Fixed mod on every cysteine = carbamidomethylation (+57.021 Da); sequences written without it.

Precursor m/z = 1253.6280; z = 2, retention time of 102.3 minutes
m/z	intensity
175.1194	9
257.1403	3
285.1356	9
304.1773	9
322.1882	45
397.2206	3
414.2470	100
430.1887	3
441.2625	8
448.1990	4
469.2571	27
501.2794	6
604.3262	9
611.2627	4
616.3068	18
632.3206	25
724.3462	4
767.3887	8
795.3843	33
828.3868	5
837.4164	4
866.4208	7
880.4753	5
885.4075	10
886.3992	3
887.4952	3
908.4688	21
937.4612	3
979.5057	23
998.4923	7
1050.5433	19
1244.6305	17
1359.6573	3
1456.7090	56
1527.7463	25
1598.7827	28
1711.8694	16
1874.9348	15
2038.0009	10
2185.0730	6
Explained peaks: 175.1194 [y1 +R], 414.2470 [y4 +PAA], 616.3068 [y6 +SD], 828.3868 [y8 +PD], 885.4075 [y9 +G], 998.4923 [y10 +L], 1244.6305 [y12 +FV], 1359.6573 [y13 +D], 1456.7090 [y14 +P], 1527.7463 [y15 +A], 1598.7827 [y16 +A], 1711.8694 [y17 +L], 1874.9348 [y18 +Y], 2038.0009 [y19 +Y], 2185.0730 [y20 +F], 322.1882 [b3 +ALH], 469.2571 [b4 +F], 632.3206 [b5 +Y], 795.3843 [b6 +Y], 908.4688 [b7 +L], 979.5057 [b8 +A], 1050.5433 [b9 +A], 397.2206 [y4-NH3], 304.1773 [b3-H2O], 441.2625 [a4], 604.3262 [a5], 767.3887 [a6], 880.4753 [a7], 257.1403 [internal HF-CO], 285.1356 [internal HF], 448.1990 [internal HFY], 611.2627 [internal HFYY]
Ranking:
#1 ALHFYYLAAPDFVLGPDSDPAAR [99%]
Calculated monoisotopic mass: 2505.2329 Da; Precursor error: +3.4 ppm; Explained intensity: 95%; Bond coverage: 15 of 22; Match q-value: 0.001; Neutral mass: 2505.241 Da; Stretches of unproven order: A1-H3, F12-V13, P16-D17, S18-D19, P20-A22

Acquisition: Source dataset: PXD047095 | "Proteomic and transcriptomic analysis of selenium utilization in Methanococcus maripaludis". Species: Methanococcus maripaludis. Conditions of this sample: strain: JJ (DSM 2067); genome: CP026606; material: cells; medium: McSe medium. enzyme=trypsin. These are HCD spectra acquired on Q Exactive.